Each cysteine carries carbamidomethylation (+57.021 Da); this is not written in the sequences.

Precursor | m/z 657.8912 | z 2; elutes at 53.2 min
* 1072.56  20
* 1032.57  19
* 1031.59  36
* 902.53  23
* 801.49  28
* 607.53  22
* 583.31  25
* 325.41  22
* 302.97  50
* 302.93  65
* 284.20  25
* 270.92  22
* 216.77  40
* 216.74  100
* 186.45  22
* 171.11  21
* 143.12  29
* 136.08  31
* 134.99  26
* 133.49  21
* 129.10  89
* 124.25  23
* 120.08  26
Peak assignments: y7 = 801.49, y8 +T = 902.53, y9 +E = 1031.59, b2 +GL = 171.11, b3 +L = 284.20, a2 = 143.12
Candidate sequences:
1. GLLETTVQKVAR 90%
Mods: none
Monoisotopic mass: 1313.7667 Da
Cleavages seen: 4 of 11
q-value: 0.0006
From protein: U4/U6.U5 tri-snRNP-associated protein 1 (SART1, O43290)
Protein positions: 649-660
Organism: Homo sapiens
Neutral mass: 1313.768 Da
Order not shown by the fragments: G1-L2, T6-R12

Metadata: Organism of origin: Homo sapiens. The sample: strain: HEK293; material: cells; extract: FLAG immunoprecipitation. Protease used: trypsin. The instrument was Q Exactive HF, and the fragmentation method was HCD.